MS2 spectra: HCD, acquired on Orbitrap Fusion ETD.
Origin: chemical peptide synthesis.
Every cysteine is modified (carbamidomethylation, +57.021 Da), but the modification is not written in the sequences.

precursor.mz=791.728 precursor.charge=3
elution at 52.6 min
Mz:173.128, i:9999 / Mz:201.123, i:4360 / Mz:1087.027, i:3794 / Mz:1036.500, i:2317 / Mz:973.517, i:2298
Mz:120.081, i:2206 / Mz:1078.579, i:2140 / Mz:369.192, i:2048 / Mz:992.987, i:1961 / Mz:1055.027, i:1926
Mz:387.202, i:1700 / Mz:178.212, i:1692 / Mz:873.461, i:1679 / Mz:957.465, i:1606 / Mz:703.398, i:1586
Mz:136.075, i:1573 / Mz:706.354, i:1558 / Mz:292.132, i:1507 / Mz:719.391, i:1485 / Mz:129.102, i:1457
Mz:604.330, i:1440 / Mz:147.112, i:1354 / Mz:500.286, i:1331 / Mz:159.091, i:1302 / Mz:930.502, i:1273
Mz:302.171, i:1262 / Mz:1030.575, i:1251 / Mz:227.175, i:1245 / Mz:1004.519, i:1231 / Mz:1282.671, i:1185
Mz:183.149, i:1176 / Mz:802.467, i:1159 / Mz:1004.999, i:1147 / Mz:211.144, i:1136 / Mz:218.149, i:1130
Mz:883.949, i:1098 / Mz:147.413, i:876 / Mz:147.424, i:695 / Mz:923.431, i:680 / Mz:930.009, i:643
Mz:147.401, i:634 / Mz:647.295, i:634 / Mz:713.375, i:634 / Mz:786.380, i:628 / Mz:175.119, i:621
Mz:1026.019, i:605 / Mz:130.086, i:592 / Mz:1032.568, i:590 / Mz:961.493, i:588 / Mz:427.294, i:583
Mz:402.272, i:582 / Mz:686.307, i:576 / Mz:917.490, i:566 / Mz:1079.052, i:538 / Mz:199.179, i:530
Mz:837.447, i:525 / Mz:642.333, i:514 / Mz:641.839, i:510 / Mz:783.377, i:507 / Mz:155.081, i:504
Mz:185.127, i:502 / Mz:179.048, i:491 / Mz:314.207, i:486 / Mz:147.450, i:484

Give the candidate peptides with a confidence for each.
{"SITSAM[+15.9949]NELQHDLDVVSDALAK": 0.99}

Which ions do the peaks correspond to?
129.102 y1-H2O; 130.086 y1-NH3; 147.112 y1; 173.128 a2; 185.127 int(AL); 201.123 b2; 218.149 y2; 302.171 b3; 314.207 y3-NH3; 402.272 y4; 604.330 y6; 641.839 y12²⁺; 642.333 y12²⁺ M+1; 703.398 y7; 802.467 y8; 883.949 y16²⁺; 917.490 y9; 957.465 y17²⁺; 992.987 y18²⁺; 1030.575 y10; 1036.500 y19²⁺; 1055.027 y20-CH4SO²⁺; 1087.027 y20²⁺; 1282.671 y12

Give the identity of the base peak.
The peak at m/z 173.128 comes from a2, that is, the first 2 residues (SI), charge 1+, minus CO.